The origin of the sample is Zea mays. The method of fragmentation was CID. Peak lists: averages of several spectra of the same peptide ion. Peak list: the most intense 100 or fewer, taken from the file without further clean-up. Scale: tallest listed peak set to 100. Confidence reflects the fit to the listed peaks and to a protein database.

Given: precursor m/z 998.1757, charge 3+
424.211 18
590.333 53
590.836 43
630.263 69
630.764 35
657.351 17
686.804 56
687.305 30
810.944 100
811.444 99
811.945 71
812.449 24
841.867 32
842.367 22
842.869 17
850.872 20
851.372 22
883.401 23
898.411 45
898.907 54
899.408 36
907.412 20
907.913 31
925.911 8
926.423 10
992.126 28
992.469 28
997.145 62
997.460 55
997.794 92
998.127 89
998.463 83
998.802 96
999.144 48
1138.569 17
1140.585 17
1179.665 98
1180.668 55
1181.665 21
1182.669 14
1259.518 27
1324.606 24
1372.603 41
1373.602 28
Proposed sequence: AVYHMPTTENDIPSGSIPLALQSLFYK [60%]
Annotated peaks:
424.211	LFY internal
590.333	y10++
590.836	y10++ iso1
630.263	b11++
630.764	b11++ iso1
657.351	y5
686.804	b12++
687.305	b12++ iso1
810.944	y15++
811.444	y15++ iso1
811.945	y15++ iso2
812.449	y15++ iso3
841.867	b16-H2O++
842.367	b16-H2O++ iso1
842.869	b16-H2O++ iso2
850.872	b16++
851.372	b16++ iso1
883.401	b8-H2O
898.411	b17-H2O++
898.907	b17-H2O++ iso1
899.408	b17-H2O++ iso2
907.412	b17++
907.913	b17++ iso1
1138.569	y21-H2O++
1179.665	y10
1180.668	y10 iso1
1181.665	y10 iso2
1182.669	y10 iso3
1259.518	b11
1372.603	b12
1373.602	b12 iso1